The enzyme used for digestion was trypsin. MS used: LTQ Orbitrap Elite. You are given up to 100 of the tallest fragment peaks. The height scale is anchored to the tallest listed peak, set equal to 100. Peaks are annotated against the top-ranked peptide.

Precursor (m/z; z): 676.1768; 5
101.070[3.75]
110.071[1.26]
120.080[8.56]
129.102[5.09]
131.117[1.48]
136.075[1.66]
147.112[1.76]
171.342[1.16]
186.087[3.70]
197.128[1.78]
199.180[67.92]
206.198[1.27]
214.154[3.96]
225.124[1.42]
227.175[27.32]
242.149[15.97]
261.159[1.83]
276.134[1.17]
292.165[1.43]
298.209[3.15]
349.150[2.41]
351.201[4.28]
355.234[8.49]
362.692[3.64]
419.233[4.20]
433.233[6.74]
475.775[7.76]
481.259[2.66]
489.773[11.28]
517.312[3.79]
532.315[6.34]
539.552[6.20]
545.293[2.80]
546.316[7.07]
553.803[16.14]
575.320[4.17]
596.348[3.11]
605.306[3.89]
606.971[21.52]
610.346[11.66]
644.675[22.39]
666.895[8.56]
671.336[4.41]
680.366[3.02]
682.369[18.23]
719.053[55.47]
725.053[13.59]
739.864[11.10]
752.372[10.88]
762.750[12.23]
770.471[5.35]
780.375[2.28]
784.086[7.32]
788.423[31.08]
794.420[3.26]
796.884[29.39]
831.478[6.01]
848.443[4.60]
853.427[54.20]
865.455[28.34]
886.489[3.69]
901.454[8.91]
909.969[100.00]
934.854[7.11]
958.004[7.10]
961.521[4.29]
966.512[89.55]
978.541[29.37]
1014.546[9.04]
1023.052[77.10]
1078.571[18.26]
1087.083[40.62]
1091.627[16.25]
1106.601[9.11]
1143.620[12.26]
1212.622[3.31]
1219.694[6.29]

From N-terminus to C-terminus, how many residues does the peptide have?
The peptide has 27 residues.

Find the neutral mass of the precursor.
That works out to 3375.848 Da: (m/z − 1.00728) × 5.

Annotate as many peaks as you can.
* 909.969 = y14(2+)
* 966.512 = y15(2+)
* 1023.052 = y16(2+)
* 199.180 = a2
* 853.427 = y13(2+)
* 1087.083 = y17(2+)
* 796.884 = y12(2+)
* 978.541 = b8
* 227.175 = b2
* 644.675 = y15(3+)
* 606.971 = y14(3+)
* 1078.571 = y17-17(2+)
* 682.369 = y16(3+)
* 1091.627 = b9
* 242.149 = int. IQ
* 725.053 = y17(3+)
* 1143.620 = y18(2+)
* 762.750 = y18(3+)
* 489.773 = b8(2+)
* 739.864 = y11(2+)
* 1014.546 = y16-17(2+)
* 901.454 = y14-17(2+)
* 666.895 = b11(2+)
* 120.080 = immonium F
* 355.234 = int. LIQ
* 934.854 = y22(3+)
* 958.004 = y15-17(2+)
* 546.316 = b9(2+)
* 831.478 = b7
* 129.102 = y1-18
* 671.336 = y10(2+)
* 961.521 = b8-17
* 351.201 = y3
* 575.320 = b5
* 214.154 = int. IQ-28
* 517.312 = int. KQFL
* 101.070 = immonium Q
* 186.087 = int. AN
* 1212.622 = y9
* 298.209 = b3
* 481.259 = b8-17(2+)
* 349.150 = int. ANY
* 780.375 = y6
* 261.159 = int. FL
* 147.112 = y1
* 136.075 = immonium Y
* 292.165 = int. YK
* 110.071 = immonium H
* 276.134 = int. QF

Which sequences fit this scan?
  LIANYKQFLIQLIILNHELYRWNEFGK (0.99)

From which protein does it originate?
WDHD1/CFT4 second beta-propeller domain-containing protein (POCTA_138.1.T1440016, A0A8S1Y3V6, Paramecium octaurelia), residues 651 to 677.

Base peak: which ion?
m/z 909.969 = y14(2+); the last 14 residues (ILNHELYRWNEFGK), charge 2+.